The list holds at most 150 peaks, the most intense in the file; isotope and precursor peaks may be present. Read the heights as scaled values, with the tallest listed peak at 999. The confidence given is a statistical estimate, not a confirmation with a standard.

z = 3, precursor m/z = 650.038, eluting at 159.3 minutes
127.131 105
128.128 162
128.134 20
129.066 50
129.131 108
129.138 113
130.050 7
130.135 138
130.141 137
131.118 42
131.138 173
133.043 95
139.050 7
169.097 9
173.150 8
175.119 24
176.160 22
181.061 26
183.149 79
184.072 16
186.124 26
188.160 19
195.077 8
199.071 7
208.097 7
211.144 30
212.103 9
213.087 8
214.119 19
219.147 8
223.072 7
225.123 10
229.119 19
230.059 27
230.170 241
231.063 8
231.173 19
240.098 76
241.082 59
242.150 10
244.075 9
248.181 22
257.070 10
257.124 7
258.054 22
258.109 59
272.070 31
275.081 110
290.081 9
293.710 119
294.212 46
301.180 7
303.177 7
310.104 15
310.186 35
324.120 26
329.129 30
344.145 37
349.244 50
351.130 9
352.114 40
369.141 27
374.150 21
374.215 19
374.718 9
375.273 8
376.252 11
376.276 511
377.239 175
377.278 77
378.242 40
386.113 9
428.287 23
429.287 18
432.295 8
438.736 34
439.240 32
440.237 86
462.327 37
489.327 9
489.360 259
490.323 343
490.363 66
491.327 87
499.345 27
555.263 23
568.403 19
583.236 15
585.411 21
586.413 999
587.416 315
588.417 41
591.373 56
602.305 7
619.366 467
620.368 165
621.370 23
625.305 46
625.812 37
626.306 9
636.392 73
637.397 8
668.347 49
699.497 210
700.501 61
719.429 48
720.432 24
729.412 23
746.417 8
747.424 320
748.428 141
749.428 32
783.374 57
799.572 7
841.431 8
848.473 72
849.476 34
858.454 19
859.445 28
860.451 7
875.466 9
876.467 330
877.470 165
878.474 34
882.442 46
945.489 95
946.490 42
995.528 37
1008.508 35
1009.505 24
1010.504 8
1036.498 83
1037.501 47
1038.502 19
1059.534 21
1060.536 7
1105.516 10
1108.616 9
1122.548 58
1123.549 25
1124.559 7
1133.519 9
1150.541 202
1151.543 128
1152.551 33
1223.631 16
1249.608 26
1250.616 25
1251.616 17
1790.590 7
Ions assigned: tag reporter 127.131; tag reporter 128.128; tag reporter 128.134; tag reporter 129.131; tag reporter 129.138; tag reporter 130.135; tag reporter 130.141; tag reporter 131.138; imm C(cam) 133.043; internal LP-28 183.149; internal NV-28 186.124; internal LP 211.144; internal NV 214.119; whole tag 230.170; whole tag isotope 231.173; internal EQ-18 240.098; internal EQ 258.109; internal EC[Carbamidomethyl]-18 272.070; internal C[Carbamidomethyl]N 275.081; internal EC[Carbamidomethyl] 290.081; y3(2+) 293.710; y3(2+) isotope 294.212; a1 349.244; internal C[Carbamidomethyl]NV 374.150; y1 376.276; b1 377.239; y1 isotope 377.278; b1 isotope 378.242; a2 462.327; y2 489.360; b2 490.323; y2 isotope 490.363; b2 isotope 491.327; y3-18 568.403; y3 586.413; y3 isotope 587.416; y3 2nd isotope 588.417; a3 591.373; b3 619.366; b3 isotope 620.368; b3 2nd isotope 621.370; y4 699.497; y4 isotope 700.501; a4 719.429; a4 isotope 720.432; b4-18 729.412; b4 747.424; b4 isotope 748.428; b4 2nd isotope 749.428; a5 848.473; a5 isotope 849.476; b5-18 858.454; b5-17 859.445; b5-17 isotope 860.451; b5 876.467; b5 isotope 877.470; b5 2nd isotope 878.474; a6 1008.508; a6 isotope 1009.505; a6 2nd isotope 1010.504; b6 1036.498; b6 isotope 1037.501; b6 2nd isotope 1038.502; a7 1122.548; a7 isotope 1123.549; a7 2nd isotope 1124.559; b7-17 1133.519; b7 1150.541; b7 isotope 1151.543; b7 2nd isotope 1152.551; b8 1249.608; b8 isotope 1250.616; b8 2nd isotope 1251.616
Best match: [TMT6plex]-FLEQEC[Carbamidomethyl]NVLPLK[TMT6plex] - 0.99
Calculated mass: 1947.0905 Da
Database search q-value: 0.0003
Source protein: Pulmonary surfactant-associated protein B (SFTPB, P07988)
Position in protein: 95-106
Species: Homo sapiens
Residues the ladder does not order: none

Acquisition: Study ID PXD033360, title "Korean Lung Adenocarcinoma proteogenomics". Sample from Homo sapiens. Sample details: material: lung tissue; clinical group: never-smoker lung adenocarcinoma without EGFR or ALK alteration; extract: tryptic peptides, high-pH reversed-phase fraction, global proteome; fraction: 6. Peptides were generated by digestion with trypsin. Data were collected with HCD fragmentation on Q Exactive.